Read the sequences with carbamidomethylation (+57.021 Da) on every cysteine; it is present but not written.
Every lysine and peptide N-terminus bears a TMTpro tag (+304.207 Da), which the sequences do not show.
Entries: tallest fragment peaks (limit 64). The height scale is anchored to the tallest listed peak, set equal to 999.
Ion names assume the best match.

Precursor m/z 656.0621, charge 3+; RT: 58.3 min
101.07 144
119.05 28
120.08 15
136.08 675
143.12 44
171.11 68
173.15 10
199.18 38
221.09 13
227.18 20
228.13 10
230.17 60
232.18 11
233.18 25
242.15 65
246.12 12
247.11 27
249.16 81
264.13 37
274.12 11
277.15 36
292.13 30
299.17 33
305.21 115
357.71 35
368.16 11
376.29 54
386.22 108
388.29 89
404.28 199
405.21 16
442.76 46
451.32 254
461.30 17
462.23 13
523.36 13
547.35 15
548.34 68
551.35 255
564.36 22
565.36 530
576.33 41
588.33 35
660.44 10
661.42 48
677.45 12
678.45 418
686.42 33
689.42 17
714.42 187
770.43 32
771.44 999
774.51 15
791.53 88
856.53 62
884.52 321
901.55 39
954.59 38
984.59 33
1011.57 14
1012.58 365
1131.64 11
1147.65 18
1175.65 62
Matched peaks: 451.32 y1 +K, 565.36 y2 +N, 678.45 y3 +L, 791.53 y4 +I, 954.59 y5 +Y, 404.28 b1 +V, 551.35 b2 +F, 714.42 b3 +Y, 771.44 b4 +G, 884.52 b5 +L, 1012.58 b6 +Q, 1175.65 b7 +Y, 547.35 y2-18, 548.34 y2-17, 660.44 y3-18, 661.42 y3-17, 774.51 y4-17, 376.29 a1, 523.36 a2, 686.42 a3, 856.53 a5, 984.59 a6, 1147.65 a7, 143.12 internal GL-28, 171.11 internal GL, 199.18 internal IL-28, 221.09 internal YG, 227.18 internal IL, 228.13 internal LN, 242.15 internal LQ, 249.16 internal YI-28, 264.13 internal QY-28, 277.15 internal YI, 292.13 internal QY, 299.17 internal GLQ, 368.16 internal FYG, 405.21 internal LQY, 462.23 internal YGLQ, 101.07 imm(Q), 120.08 imm(F), 136.08 imm(Y), 305.21 cleaved tag
Peptide call: VFYGLQYILNK (confidence 99%)
Modifications: only the fixed ones; Calculated monoisotopic mass: 1965.1585 Da; Bond coverage: 10 of 10; Organism: Homo sapiens; Stretches of unproven order: none

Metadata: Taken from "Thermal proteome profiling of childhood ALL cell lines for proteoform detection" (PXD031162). Organism(s): Homo sapiens. Thermal proteome profiling of 20 childhood B cell precursor acute lymphoblastic leukemia cell lines was used to detect functional proteoform groups from peptide melting curves and to link proteoform thermal stability to drug sensitivity. Each TMTpro 16-plex set combines eight heating temperatures (41–63 °C) of two cell lines and was deeply fractionated by HiRIEF before LC-MS/MS. Experimental condition: material: cells; health: childhood B cell precursor acute lymphoblastic leukemia; extract: soluble protein after heat treatment; fraction: 56. Digestion enzyme: trypsin. Acquired on Q Exactive HF with HCD.